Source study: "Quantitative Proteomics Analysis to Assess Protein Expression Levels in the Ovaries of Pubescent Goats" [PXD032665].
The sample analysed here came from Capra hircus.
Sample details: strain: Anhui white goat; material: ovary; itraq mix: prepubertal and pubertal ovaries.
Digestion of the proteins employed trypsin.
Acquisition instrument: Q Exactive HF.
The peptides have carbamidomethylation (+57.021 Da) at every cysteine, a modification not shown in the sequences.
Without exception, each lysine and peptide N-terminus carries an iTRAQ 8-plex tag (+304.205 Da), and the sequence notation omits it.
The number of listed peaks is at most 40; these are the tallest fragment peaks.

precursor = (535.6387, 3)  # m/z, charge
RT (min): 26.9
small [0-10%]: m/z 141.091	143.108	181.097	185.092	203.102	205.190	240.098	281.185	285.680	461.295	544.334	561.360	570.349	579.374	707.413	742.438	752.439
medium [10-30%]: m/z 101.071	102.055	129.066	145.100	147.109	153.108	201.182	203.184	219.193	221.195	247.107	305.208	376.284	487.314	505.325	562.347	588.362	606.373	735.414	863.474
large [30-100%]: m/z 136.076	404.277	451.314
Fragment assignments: [(451.314, "y1"), (579.374, "y2"), (742.438, "y3"), (404.277, "b1"), (505.325, "b2"), (606.373, "b3"), (735.414, "b4"), (863.474, "b5"), (561.360, "y2-H2O"), (562.347, "y2-NH3"), (487.314, "b2-H2O"), (588.362, "b3-H2O"), (376.284, "a1"), (185.092, "TT-H2O internal"), (203.102, "TT internal"), (101.071, "imm Q"), (102.055, "imm E"), (136.076, "imm Y"), (305.208, "whole tag")]
Possible sequences: {"VTTEQYQK": "99%"}
Precursor error: -5.5 ppm
Intensity explained: 67%
Bonds covered: 7 of 7
Precursor neutral mass: 1603.894 Da